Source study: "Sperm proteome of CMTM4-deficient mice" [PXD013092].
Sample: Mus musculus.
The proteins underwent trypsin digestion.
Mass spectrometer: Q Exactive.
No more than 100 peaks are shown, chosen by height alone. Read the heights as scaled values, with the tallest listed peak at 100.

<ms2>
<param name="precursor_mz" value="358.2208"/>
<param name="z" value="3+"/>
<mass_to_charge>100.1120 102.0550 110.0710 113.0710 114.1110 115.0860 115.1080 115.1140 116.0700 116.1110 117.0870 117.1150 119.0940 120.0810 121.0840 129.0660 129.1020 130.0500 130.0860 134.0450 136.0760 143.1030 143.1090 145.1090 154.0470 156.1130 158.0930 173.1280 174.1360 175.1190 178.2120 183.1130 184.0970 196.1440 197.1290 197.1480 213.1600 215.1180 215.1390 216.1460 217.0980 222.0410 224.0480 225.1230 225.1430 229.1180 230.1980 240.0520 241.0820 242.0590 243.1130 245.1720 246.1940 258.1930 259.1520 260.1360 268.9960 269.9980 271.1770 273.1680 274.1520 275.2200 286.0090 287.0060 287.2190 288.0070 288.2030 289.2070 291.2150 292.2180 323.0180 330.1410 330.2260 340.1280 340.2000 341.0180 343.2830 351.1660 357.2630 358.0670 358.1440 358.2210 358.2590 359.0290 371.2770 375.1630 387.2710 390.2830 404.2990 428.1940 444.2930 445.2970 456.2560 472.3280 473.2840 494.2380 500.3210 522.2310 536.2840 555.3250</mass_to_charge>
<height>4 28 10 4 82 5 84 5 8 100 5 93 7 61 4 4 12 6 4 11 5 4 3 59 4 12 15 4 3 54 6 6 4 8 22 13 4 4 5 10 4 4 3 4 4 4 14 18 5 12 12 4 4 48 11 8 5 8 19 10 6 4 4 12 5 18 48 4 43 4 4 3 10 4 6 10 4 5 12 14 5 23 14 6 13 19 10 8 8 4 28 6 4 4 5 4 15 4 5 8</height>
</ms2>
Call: (+144.10)-LLEEGVLR (very high)
Elemental formula: C45[13C]3H85N12[15N]O14; Theoretical neutral mass: 1071.6410 Da; Mass error: -0.4 ppm; Intensity explained: 55%; Bond coverage: 7 of 7; Organism: Mus musculus; Stretches of unproven order: none
Fragment ions: 102.0550 -> E immonium; 114.1110 -> tag reporter; 115.1080 -> tag reporter; 115.1140 -> tag reporter; 116.1110 -> tag reporter; 117.1150 -> tag reporter; 145.1090 -> cleaved tag; 158.0930 -> y1-NH3; 175.1190 -> y1; 230.1980 -> a1; 258.1930 -> b1; 271.1770 -> y2-NH3; 288.2030 -> y2; 289.2070 -> y2 M+1; 343.2830 -> a2; 358.2210 -> parent(3+); 371.2770 -> b2; 387.2710 -> y3; 444.2930 -> y4; 445.2970 -> y4 M+1; 472.3280 -> a3; 500.3210 -> b3; 555.3250 -> y5-H2O